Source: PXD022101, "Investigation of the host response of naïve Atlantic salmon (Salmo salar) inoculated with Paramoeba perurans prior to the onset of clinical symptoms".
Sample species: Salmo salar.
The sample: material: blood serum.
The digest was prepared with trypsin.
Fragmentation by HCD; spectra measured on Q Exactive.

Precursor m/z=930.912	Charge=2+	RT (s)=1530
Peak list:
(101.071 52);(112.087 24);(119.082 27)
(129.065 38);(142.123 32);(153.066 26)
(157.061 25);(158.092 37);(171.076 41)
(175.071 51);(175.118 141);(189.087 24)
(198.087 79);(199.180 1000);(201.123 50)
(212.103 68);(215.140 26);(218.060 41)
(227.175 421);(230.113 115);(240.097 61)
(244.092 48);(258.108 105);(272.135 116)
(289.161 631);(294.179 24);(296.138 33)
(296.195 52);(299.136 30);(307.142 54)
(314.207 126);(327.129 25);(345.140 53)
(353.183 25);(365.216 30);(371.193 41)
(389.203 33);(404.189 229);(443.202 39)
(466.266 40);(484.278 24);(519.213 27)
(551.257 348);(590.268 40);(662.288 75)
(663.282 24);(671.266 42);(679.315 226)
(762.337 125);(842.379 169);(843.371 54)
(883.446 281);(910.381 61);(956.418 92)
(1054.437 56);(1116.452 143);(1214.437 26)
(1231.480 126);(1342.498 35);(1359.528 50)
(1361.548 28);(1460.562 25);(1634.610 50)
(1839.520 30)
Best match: LISSTQDC[+57.0215]NYQFDNR
Match confidence: 99%
Alternatives: none close
Modified residues: carbamidomethylation on C8; Theoretical neutral mass: 1859.8108 Da; Matched intensity: 74%; Backbone bonds with an ion: 12 of 14; Protein's organism: Salmo salar; Order not fixed by the main ion series: S4-T5
Matched peaks: y1 = 175.118, y2 = 289.161, y3 = 404.189, y4 = 551.257, y5 = 679.315, y6 = 842.379, y7 = 956.418, y8 = 1116.452, y9 = 1231.480, y10 = 1359.528, b2 = 227.175, b3 = 314.207, y1-NH3 = 158.092, y2-NH3 = 272.135, y5-NH3 = 662.288, y10-H2O^2 = 671.266, b3-H2O = 296.195, b5-H2O = 484.278, a2 = 199.180, int. SS-H2O = 157.061, int. ST-H2O = 171.076, int. SS = 175.071, int. ST = 189.087, int. IS = 201.123, int. TQ-H2O = 212.103, int. TQ = 230.113, int. QD = 244.092, int. TQD-H2O = 327.129, int. TQD = 345.140, int. ISST = 389.203, immonium Q = 101.071, immonium R-NH3 = 112.087